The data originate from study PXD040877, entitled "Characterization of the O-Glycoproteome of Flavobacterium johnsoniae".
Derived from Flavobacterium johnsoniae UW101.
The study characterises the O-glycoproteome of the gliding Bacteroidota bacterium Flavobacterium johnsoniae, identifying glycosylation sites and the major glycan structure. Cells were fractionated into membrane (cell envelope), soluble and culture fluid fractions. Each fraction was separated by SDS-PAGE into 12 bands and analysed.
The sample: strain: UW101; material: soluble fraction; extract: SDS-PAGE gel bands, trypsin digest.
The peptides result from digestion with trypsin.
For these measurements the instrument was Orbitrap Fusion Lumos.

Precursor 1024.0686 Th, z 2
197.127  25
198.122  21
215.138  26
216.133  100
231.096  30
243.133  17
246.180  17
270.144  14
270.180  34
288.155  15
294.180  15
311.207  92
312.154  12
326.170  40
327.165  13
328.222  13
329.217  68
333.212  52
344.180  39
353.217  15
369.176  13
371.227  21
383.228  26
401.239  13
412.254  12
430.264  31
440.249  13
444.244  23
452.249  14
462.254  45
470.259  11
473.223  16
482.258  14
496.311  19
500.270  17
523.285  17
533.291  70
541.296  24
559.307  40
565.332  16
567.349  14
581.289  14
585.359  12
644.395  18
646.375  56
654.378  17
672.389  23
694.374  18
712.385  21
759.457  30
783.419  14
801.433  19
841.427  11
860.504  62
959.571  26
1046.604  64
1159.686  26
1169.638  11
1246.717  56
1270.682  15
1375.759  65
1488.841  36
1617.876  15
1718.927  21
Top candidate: SKLTEIESLSVTLLAESVK
Reliability: 99%
Modified residues: none; Formula: C90H159N21O32; Calculated monoisotopic mass: 2046.1460 Da; Error: -11.4 ppm; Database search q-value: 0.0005; Neutral mass: 2046.123 Da; Peptide ends: one end was not made by the enzyme
Ions assigned: 197.127 (int(LT-H2O)) | 198.122 (b2-H2O) | 215.138 (int(LT)) | 216.133 (b2) | 231.096 (int(TE)) | 243.133 (int(EI)) | 246.180 (y2) | 270.144 (int(SLS-H2O)) | 288.155 (int(SLS)) | 311.207 (b3-H2O) | 326.170 (int(LTE-H2O)) | 328.222 (int(TLL)) | 329.217 (b3) | 333.212 (y3) | 344.180 (int(LTE)) | 401.239 (int(LSVT)) | 412.254 (b4-H2O) | 430.264 (b4) | 444.244 (y4-H2O) | 462.254 (y4) | 473.223 (int(TEIE)) | 533.291 (y5) | 541.296 (b5-H2O) | 559.307 (b5) | 644.395 (a6) | 646.375 (y6) | 654.378 (b6-H2O) | 672.389 (b6) | 759.457 (y7) | 783.419 (b7-H2O) | 801.433 (b7) | 860.504 (y8) | 959.571 (y9) | 1046.604 (y10) | 1159.686 (y11) | 1169.638 (b11-H2O) | 1246.717 (y12) | 1270.682 (b12-H2O) | 1375.759 (y13) | 1488.841 (y14) | 1617.876 (y15) | 1718.927 (y16)